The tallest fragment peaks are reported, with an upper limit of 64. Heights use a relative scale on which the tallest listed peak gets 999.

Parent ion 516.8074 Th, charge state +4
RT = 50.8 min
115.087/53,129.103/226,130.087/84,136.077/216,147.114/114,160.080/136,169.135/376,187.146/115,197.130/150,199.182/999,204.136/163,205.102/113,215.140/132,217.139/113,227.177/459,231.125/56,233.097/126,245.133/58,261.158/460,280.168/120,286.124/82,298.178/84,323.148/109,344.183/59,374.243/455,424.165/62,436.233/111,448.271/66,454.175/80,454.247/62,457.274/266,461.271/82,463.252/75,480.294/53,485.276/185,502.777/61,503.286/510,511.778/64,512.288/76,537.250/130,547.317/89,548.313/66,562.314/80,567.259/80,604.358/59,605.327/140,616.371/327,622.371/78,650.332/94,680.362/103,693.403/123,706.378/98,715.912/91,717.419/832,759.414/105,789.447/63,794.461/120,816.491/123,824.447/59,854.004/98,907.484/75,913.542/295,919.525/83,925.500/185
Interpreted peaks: y1 +K at 147.114; y2 +G at 204.136; y3 +G at 261.158; y4 +L at 374.243; y5 +E at 503.286; y6 +L at 616.371; y7 +T at 717.419; y8 +V at 816.491; y9 +P at 913.542; y9²⁺ at 457.274; y17²⁺ at 854.004; y18²⁺ +M at 919.525; b2 +II at 227.177; y1-H2O at 129.103; y1-NH3 at 130.087; y5-H2O at 485.276; y9-H2O²⁺ at 448.271; b14-H2O²⁺ at 715.912; a2 at 199.182; PV-CO internal at 169.135; LT-CO internal at 187.146; PV internal at 197.130; MT-CO internal at 205.102; LT internal at 215.140; IM-CO internal at 217.139; MT internal at 233.097; IM internal at 245.133; TPV-H2O internal at 280.168; TPV internal at 298.178; TLE internal at 344.183; KHLT internal at 480.294
Suggested sequence: IIMTAAAKHLTPVTLELGGK
Match confidence: 99%
Calculated monoisotopic mass: 2063.1813 Da; Precursor error: +9.3 ppm; Backbone bonds with an ion: 11 of 19; Protein: Aldehyde dehydrogenase, dimeric NADP-preferring (ALDH3A1, P30838); Protein positions: 195-214; Protein's organism: Homo sapiens; Precursor neutral mass: 2063.200 Da

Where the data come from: Species: Homo sapiens. Peptides were produced with trypsin as the protease. Fragment ions were generated by HCD.